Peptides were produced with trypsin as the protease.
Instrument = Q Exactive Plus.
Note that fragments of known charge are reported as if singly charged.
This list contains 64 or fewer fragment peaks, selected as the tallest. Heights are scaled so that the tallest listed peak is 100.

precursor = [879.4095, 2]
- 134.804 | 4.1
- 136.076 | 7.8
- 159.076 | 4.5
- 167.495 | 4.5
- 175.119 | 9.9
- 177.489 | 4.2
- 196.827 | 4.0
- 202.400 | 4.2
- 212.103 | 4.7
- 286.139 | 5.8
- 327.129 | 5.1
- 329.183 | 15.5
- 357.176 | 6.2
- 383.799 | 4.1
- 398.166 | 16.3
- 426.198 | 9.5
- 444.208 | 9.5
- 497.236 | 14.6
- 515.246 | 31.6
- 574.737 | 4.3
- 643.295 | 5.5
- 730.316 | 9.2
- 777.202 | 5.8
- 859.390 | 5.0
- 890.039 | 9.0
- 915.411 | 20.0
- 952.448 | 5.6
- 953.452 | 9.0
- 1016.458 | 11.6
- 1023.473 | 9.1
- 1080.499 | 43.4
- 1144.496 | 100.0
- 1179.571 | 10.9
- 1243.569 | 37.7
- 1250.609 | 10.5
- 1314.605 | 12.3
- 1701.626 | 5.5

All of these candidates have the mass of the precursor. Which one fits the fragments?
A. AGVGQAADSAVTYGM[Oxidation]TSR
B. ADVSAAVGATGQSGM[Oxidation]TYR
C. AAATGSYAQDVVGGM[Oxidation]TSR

It is B, ADVSAAVGATGQSGM[Oxidation]TYR. b and y ions matched to peaks: 2 for A, 11 for B and 1 for C.

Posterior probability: 99%
Annotated peaks:
136.076  imm(Y)
159.076  a2
175.119  y1
286.139  b3
329.183  int(VSAA)
426.198  b5-H2O
444.208  b5
497.236  b6-H2O
515.246  b6
643.295  y5
730.316  y6
915.411  y8
952.448  y9-CH4SO
1016.458  y9
1080.499  y11-CH4SO
1144.496  y11
1179.571  y12-CH4SO
1243.569  y12
1250.609  y13-CH4SO
1314.605  y13